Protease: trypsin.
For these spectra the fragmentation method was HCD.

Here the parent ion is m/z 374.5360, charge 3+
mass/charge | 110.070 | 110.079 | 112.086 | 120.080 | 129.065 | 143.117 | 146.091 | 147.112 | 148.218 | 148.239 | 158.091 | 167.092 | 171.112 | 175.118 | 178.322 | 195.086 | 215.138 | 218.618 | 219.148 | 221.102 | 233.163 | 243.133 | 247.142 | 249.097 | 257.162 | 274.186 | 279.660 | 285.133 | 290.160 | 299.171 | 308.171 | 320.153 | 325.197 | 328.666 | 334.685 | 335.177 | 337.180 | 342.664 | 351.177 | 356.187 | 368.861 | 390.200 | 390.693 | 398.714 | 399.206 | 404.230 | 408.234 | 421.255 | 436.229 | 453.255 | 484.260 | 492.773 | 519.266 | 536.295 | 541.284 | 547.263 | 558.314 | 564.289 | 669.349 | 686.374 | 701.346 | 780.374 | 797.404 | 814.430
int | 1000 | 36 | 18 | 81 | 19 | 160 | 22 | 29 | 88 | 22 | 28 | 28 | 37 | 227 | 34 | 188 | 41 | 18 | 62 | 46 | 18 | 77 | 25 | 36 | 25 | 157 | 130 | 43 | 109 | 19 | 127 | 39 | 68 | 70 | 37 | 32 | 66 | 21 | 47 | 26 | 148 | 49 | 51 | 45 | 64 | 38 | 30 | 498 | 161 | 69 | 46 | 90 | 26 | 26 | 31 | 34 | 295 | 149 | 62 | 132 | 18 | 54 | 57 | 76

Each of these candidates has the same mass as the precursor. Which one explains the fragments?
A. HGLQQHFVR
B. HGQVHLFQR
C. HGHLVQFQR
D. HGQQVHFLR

A. Matches (b and y ions) = 15 for A, 3 for B, 3 for C and 3 for D.

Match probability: 99%
Annotation: 110.070 -> immonium H, 421.255 -> y3, 558.314 -> y4, 175.118 -> y1, 195.086 -> b2, 436.229 -> b4, 143.117 -> int GL-CO, 274.186 -> y2, 564.289 -> b5, 368.861 -> precursor-NH3+++, 686.374 -> y5, 279.660 -> y4++, 308.171 -> b3, 290.160 -> b3-H2O, 492.773 -> y8++, 120.080 -> immonium F, 814.430 -> y6, 399.206 -> y6-NH3++, 669.349 -> y5-NH3, 219.148 -> int FV-CO, 797.404 -> y6-NH3, 351.177 -> b6++, 484.260 -> y8-NH3++, 285.133 -> int HF, 404.230 -> y3-NH3, 171.112 -> int GL, 547.263 -> b5-NH3, 335.177 -> y5-NH3++, 541.284 -> y4-NH3, 408.234 -> a4, 167.092 -> a2, 158.091 -> y1-NH3, 536.295 -> a5, 257.162 -> y2-NH3, 247.142 -> int FV, 342.664 -> b6-NH3++, 299.171 -> int GLQ, 112.086 -> immonium R-NH3, 218.618 -> b4++, 701.346 -> b6